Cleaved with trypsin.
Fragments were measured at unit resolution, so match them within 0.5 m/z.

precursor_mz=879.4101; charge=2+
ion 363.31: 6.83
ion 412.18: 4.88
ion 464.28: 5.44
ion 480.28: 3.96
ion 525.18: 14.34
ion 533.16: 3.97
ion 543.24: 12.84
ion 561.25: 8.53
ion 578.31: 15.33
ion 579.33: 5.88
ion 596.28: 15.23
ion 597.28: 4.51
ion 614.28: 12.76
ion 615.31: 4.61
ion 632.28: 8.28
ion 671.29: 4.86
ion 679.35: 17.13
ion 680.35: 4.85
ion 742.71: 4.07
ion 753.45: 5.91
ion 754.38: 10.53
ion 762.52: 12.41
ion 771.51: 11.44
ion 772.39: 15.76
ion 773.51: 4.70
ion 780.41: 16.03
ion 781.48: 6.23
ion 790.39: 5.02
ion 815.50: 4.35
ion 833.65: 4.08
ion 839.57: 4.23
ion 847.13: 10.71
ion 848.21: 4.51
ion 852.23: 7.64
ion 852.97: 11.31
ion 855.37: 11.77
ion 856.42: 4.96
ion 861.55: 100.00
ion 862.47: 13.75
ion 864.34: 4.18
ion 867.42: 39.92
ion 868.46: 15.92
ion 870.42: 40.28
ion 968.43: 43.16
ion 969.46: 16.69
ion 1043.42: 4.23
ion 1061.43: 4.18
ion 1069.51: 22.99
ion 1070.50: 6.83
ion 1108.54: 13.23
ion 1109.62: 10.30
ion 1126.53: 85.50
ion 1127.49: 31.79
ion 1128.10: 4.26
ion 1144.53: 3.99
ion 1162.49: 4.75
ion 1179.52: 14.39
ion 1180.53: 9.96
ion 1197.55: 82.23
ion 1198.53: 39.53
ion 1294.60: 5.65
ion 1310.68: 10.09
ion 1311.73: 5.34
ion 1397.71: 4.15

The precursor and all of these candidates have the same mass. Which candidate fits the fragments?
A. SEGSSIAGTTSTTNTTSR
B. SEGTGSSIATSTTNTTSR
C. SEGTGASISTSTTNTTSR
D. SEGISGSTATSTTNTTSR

(A)
The b and y ions that match come to 19 for A, 12 for B, 12 for C and 13 for D.

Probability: 99%
Ion assignments: 1126.53: y11, 1197.55: y12, 968.43: y9, 870.42: prec-H2O++, 867.42: y8, 1198.53: y12 isotope, 1127.49: y11 isotope, 1069.51: y10, 679.35: y6, 969.46: y9 isotope, 780.41: y7, 868.46: y8 isotope, 772.39: b9-H2O, 578.31: y5, 1179.52: y12-H2O, 1108.54: y11-H2O, 543.24: b6-H2O, 614.28: b7-H2O, 762.52: y16-H2O++ or y7-H2O, 771.51: y16++, 1109.62: y11-H2O isotope, 1310.68: y13, 561.25: b6, 632.28: b7, 363.31: y3, 1070.50: y10 isotope, 781.48: y7 isotope, 579.33: y5 isotope, 1294.60: b14, 464.28: y4, 1311.73: y13 isotope, 790.39: b9, 671.29: b8-H2O, 680.35: y6 isotope, 1162.49: b13-H2O, 773.51: b9-H2O isotope, 615.31: b7-H2O isotope, 1061.43: b12-H2O, 1397.71: y14, 533.16: a6